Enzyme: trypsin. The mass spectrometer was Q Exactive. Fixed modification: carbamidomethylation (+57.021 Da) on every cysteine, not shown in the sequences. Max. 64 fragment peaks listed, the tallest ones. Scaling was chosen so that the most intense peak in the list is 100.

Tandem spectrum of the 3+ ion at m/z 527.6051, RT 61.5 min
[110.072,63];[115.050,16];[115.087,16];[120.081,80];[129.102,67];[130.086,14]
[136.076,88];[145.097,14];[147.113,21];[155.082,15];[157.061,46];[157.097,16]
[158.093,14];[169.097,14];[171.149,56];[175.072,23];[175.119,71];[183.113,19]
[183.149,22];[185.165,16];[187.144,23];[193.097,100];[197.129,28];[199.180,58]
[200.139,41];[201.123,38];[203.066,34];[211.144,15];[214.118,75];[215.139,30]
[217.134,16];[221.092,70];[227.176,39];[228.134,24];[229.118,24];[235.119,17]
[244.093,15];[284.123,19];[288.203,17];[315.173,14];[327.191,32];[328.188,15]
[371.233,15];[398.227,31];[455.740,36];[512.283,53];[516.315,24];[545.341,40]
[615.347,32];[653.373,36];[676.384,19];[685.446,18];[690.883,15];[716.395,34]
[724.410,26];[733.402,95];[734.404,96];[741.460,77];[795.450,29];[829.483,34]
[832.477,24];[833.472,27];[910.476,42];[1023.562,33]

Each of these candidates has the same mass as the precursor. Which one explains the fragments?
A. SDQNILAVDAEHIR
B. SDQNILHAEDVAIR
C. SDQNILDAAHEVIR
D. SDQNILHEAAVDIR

SDQNILDAAHEVIR, candidate C.

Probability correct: 99%
Peaks accounted for: imm(H) (110.07); y1-NH3 (158.09); a2 (175.07); y1 (175.12); b2 (203.07); y2 (288.20); y5++ (327.19); y7++ (398.23); y8++ (455.74); y9++ (512.28); y4 (516.32); y5 (653.37); y6 (724.41); y7 (795.45); y8 (910.48); y9 (1023.56)
Probably mixed in: GYVGMSLLGR [z=2] - b2 (221.09); y5 (545.34); y6 (676.38); y7 (733.40); y8 (832.48)